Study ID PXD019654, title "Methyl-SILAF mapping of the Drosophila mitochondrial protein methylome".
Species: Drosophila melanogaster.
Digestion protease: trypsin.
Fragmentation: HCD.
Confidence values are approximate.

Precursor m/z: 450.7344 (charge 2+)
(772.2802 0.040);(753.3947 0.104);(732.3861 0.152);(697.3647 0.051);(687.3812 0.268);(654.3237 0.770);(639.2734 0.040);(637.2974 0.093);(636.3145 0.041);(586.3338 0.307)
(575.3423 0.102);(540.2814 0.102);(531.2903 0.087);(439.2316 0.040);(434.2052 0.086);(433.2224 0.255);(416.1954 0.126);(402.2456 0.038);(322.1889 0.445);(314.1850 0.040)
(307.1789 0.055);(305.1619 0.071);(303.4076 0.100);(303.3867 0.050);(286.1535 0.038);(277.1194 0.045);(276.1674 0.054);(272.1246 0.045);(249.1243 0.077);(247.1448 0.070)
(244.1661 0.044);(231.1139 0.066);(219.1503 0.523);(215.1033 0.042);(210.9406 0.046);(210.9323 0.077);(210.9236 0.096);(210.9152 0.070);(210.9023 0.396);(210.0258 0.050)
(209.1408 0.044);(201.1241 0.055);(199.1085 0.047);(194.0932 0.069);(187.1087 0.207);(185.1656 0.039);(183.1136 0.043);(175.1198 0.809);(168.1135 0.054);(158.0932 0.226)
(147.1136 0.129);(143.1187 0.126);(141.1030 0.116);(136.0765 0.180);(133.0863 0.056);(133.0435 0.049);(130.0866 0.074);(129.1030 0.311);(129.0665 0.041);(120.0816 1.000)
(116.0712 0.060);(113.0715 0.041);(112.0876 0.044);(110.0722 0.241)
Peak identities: 175.1198 [y1]; 276.1674 [y2]; 439.2316 [y3]; 540.2814 [y4]; 654.3237 [y5]; 753.3947 [y6]; 247.1448 [b2]; 158.0932 [y1-NH3]; 636.3145 [y5-H2O]; 637.2974 [y5-NH3]; 219.1503 [a2]; 112.0876 [Imm-R-NH3]; 120.0816 [Imm-F]; 136.0765 [Imm-Y]
Best match: FVNTYTR (0.99)
Modified residues: none | Elemental formula: C41H61N11O12 | Precursor mass error: +4.6 ppm | Share of listed intensity explained: 44% | Backbone bonds with an ion: 6 of 6 | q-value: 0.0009 | Protein's organism: Drosophila melanogaster | Precursor neutral mass: 899.454 Da